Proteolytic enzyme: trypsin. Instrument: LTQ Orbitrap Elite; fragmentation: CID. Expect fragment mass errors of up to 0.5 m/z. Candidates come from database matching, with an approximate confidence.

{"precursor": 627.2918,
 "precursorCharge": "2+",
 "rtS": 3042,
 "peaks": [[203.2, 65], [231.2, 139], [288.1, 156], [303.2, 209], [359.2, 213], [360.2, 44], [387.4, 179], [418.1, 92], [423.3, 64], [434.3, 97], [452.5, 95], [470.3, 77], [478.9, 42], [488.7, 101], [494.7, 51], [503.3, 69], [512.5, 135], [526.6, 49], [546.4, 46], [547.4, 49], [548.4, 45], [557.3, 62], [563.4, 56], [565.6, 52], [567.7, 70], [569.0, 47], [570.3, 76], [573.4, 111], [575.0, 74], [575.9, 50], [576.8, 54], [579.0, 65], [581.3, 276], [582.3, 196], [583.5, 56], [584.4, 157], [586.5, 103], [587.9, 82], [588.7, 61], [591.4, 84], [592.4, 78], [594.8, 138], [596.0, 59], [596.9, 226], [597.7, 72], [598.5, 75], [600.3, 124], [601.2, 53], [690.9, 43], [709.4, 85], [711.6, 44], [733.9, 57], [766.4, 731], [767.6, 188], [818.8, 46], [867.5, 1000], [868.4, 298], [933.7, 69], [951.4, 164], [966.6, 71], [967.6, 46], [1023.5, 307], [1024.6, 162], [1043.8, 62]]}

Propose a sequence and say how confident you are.
TEGVTGQYDQR
How sure: 99%

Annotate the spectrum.
303.2 [y2], 418.1 [y3], 581.3 [y4], 709.4 [y5], 766.4 [y6], 867.5 [y7], 434.3 [y7^2], 966.6 [y8], 1023.5 [y9], 512.5 [y9^2], 576.8 [y10^2], 231.2 [b2], 288.1 [b3], 387.4 [b4], 951.4 [b9], 563.4 [y4-H2O], 470.3 [b5-H2O], 203.2 [a2], 359.2 [a4], 868.4 [y7+i], 967.6 [y8+i], 1024.6 [y9+i]

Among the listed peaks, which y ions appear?
y2, y3, y4, y5, y6, y7, y8, y9 and y10.

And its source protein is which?
C2 domain-containing protein (CFC21_036969, A0A9R1JP85, Triticum aestivum), residues 291 to 301.

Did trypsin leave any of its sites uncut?
None were missed.